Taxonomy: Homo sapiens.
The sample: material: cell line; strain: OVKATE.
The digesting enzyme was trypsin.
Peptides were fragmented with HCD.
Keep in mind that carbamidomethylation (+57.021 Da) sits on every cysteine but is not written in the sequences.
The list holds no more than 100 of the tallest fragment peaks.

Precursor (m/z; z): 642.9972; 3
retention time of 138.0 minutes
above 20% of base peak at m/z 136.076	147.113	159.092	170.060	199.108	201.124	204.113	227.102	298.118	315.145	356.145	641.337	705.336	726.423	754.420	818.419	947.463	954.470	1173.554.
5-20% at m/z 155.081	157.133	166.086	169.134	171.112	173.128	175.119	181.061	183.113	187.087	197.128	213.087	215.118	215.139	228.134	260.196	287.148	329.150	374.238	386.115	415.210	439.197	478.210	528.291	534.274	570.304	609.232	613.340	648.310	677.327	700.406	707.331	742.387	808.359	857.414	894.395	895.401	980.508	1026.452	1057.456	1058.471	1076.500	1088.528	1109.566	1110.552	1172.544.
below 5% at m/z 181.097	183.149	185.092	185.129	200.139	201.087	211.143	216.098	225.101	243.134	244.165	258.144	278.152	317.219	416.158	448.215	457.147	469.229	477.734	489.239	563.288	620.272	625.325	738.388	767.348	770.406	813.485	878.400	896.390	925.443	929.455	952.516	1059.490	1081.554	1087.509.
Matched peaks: 147.113 y1 +K, 260.196 y2 +L, 317.219 y3 +G, 374.238 y4 +G, 534.274 y5 +C, 648.310 y6 +N, 705.336 y7 +G, 818.419 y8 +L, 947.463 y9 +E, 1076.500 y10 +E, 1173.554 y11 +P, 570.304 b5, 641.337 b6 +A, 754.420 b7 +L, 980.508 b9 +PE, 1109.566 b10 +E, 929.455 y9-H2O, 1059.490 y10-NH3, 613.340 a6, 726.423 a7, 952.516 a9, 228.134 int GGL, 356.145 int PEE, 469.229 int LPEE
Possible identities: {"GNRLEALPEELGNCGGLK": 0.99}
Elemental formula: C80H135N25O28S
Intensity explained: 34%
Cleavages seen: 13 of 17
Species: Homo sapiens
Order not shown by the fragments: G1-E5